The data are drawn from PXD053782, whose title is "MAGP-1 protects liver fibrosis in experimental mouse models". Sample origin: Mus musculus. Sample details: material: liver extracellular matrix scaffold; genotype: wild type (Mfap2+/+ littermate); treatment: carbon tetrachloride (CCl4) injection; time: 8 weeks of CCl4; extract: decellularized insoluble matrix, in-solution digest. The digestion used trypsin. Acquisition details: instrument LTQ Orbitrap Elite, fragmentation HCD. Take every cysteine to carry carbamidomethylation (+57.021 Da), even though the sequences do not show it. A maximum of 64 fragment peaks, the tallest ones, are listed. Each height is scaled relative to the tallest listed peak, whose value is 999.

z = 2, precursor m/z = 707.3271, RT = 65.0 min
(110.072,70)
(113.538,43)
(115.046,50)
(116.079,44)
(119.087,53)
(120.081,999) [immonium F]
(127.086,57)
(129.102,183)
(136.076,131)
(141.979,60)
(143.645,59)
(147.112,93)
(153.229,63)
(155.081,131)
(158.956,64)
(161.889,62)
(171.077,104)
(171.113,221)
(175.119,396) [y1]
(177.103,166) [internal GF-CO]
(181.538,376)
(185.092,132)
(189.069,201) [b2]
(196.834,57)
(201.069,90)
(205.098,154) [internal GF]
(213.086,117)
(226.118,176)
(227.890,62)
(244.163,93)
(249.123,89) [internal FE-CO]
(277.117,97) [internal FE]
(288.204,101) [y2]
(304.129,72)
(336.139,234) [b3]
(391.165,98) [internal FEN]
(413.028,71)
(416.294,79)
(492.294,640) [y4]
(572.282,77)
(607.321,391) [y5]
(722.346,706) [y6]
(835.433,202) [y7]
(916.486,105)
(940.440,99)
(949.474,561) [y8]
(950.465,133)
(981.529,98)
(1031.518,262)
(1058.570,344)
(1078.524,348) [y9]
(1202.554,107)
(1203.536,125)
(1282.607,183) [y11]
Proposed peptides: {"MGFENIDN[+0.9840]GFLR": "99%"}
Molecular formula: C62H92N16O20S; Monoisotopic mass: 1412.6395 Da; Matched intensity: 57%; Source protein: Peroxisomal acyl-coenzyme A oxidase 2 (Acox2, Q9QXD1); Neutral mass: 1412.640 Da; Stretches of unproven order: G9-F10